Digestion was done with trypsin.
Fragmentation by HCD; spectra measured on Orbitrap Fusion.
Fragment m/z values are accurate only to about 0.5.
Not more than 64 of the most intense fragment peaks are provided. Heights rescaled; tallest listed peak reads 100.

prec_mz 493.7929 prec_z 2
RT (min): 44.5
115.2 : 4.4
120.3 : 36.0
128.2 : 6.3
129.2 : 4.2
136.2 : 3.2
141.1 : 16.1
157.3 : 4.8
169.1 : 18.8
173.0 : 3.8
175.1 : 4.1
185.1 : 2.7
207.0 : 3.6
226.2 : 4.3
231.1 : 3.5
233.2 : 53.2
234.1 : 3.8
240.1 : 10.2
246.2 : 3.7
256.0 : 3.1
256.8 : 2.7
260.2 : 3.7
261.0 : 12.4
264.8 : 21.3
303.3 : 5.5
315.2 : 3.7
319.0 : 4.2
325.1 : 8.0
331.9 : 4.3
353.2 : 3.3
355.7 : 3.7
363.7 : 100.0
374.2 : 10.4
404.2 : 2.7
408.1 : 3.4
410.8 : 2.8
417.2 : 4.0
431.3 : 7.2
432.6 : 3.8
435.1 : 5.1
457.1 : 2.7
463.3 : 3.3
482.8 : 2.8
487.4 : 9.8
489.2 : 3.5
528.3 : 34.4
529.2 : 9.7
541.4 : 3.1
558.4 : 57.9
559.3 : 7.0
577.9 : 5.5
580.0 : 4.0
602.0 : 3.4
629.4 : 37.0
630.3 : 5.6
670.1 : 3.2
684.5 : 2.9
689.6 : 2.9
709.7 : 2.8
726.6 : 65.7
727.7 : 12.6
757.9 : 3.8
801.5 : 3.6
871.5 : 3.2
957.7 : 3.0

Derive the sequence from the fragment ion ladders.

The precursor appears at m/z 493.7929 with charge 2+; its neutral mass is 985.571 Da.

Reading the y ions from the C-terminus, with water plus a proton (19.018) as the start:
y1 175.1: +156.1 = R
y2 246.2: +71.1 = A
y3 374.2: +128.0 = K/Q
y4 487.4: +113.2 = L/I
y5 558.4: +71.0 = A
y6 629.4: +71.0 = A
y7 726.6: +97.2 = P
Last y -> MH+ (whole peptide): 260.0 = a mass that would fit E + M, or F + L/I, or L/I + M(+15.99), or P + Y

What the steps support is (260.0 Da)PAAL(K/Q)AR; they leave the rest open. I and L are not distinguished.

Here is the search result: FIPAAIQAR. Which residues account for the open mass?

260.0 Da is FI, whose residues add up to 260.152.
Whole peptide: calculated 985.571 Da, measured 985.571.

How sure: 99%
Annotation: 175.1 (y1) | 246.2 (y2) | 374.2 (y3) | 487.4 (y4) | 558.4 (y5) | 629.4 (y6) | 726.6 (y7) | 363.7 (y7²⁺) | 261.0 (b2) | 233.2 (a2) | 559.3 (y5 13C) | 630.3 (y6 13C) | 727.7 (y7 13C)